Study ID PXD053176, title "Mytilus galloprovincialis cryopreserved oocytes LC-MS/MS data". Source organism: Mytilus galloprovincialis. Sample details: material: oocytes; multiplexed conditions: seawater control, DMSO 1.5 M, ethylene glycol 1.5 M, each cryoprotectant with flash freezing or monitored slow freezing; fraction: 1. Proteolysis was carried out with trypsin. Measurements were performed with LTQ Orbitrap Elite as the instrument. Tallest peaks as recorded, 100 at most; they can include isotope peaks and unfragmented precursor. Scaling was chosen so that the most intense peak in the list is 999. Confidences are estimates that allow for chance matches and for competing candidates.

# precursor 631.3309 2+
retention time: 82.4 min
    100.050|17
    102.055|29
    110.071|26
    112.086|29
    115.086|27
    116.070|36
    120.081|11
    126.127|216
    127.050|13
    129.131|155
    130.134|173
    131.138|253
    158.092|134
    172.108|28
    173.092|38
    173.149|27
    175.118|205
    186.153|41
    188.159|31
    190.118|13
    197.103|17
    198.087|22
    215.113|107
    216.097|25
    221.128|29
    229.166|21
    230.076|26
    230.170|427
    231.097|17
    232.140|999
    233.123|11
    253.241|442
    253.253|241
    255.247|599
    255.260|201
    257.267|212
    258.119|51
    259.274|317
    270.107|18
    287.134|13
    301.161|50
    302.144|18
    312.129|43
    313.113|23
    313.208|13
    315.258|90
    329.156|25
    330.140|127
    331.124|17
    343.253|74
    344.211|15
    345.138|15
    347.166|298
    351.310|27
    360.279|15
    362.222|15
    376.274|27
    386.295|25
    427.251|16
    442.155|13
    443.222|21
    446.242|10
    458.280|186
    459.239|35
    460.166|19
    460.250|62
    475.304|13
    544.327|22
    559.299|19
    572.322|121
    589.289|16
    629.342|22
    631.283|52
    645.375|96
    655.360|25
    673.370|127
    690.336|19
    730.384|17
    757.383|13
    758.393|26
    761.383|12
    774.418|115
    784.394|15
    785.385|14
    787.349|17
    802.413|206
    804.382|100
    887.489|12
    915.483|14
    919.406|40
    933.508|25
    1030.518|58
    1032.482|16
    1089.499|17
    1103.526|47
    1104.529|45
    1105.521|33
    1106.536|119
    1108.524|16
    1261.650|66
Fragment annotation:
175.118,y1+ +R
232.140,y2+ +G
347.166,y3+ +N(+0.98)
460.250,y4+ +I
589.289,y5+ +E
690.336,y6+ +T
804.382,y7+ +N
919.406,y8+ +D
343.253,b1+ +(+229.16)-L
458.280,b2+ +D
572.322,b3+ +N
673.370,b4+ +T
802.413,b5+ +E
1030.518,b7+ +IN(+0.98)
158.092,y1-NH3+
215.113,y2-NH3+
329.156,y3-H2O+
330.140,y3-NH3+
443.222,y4-NH3+
787.349,y7-NH3+
655.360,b4-H2O+
784.394,b5-H2O+
785.385,b5-NH3+
315.258,a1+
544.327,a3+
645.375,a4+
774.418,a5+
1261.650,precursor+
198.087,int(NT-H2O)
216.097,int(NT)
230.076,int(DN)
231.097,int(TE)
313.113,int(DNT-H2O)
331.124,int(DNT)
345.138,int(NTE)
460.166,int(DNTE)
102.055,Imm-E
112.086,Imm-R-NH3
230.170,tag ion
126.127,tag reporter
129.131,tag reporter
130.134,tag reporter
131.138,tag reporter
Shortlist:
#1 (+229.16)-LDNTEIN(+0.98)GR: high
Molecular formula: C49[13C]4H89N14[15N]O20 | Theoretical neutral mass: 1260.6513 Da | Bonds covered: 8 of 8 | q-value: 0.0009 | Stretches of unproven order: none